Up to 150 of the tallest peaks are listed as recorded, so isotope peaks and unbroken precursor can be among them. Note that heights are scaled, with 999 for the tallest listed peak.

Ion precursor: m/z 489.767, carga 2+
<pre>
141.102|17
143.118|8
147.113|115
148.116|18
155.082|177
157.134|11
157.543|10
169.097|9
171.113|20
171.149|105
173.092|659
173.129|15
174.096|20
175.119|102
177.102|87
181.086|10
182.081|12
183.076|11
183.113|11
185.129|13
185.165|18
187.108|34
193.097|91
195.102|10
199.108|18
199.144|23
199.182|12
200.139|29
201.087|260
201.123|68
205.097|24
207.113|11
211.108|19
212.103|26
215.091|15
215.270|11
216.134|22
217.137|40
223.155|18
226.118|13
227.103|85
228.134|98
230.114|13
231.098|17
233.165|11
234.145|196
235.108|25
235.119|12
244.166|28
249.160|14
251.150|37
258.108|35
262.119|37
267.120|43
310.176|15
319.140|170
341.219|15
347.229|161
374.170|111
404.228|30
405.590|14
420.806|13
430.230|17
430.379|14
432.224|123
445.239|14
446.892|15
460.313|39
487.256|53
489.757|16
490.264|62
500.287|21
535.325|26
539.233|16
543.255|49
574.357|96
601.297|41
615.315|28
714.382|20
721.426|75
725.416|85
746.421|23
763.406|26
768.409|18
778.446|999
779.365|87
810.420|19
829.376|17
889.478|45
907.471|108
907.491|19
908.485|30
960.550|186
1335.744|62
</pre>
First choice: AEGFNLLSK [confident, 99%]
Modifications: none
Elemental formula: C44H71N11O14
Theoretical neutral mass: 977.5182 Da
Explained intensity: 60%
Backbone bonds with an ion: 8 of 8
Residues whose order the peaks leave open: none
Matched peaks: 147.11 (y1) | 234.15 (y2) | 347.23 (y3) | 460.31 (y4) | 574.36 (y5) | 721.43 (y6) | 778.45 (y7) | 907.49 (y8) | 201.09 (b2) | 258.11 (b3) | 216.13 (y2-18) | 889.48 (y8-18) | 445.24 (y8-18^2) | 183.08 (b2-18) | 173.09 (a2) | 230.11 (a3) | 173.13 (internal LS-28) | 177.10 (internal GF-28) | 183.11 (internal LS-18) | 200.14 (internal NL-28) | 201.12 (internal LS) | 205.10 (internal GF) | 228.13 (internal NL) | 262.12 (internal FN) | 319.14 (internal GFN) | 341.22 (internal NLL) | 432.22 (internal GFNL) | 148.12 (y1+i) | 174.10 (a2+i)

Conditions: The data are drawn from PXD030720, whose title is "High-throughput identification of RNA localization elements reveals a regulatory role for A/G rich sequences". Sample origin: Mus musculus. Conditions of this sample: material: RNA pull-down eluate from differentiated neuronal cell lysate; extract: desthiobiotinylated RNA affinity purification. The protein sample was treated with trypsin for digestion. The instrument used was Q Exactive HF. The software merged each recognised isotope cluster into one peak at charge 1.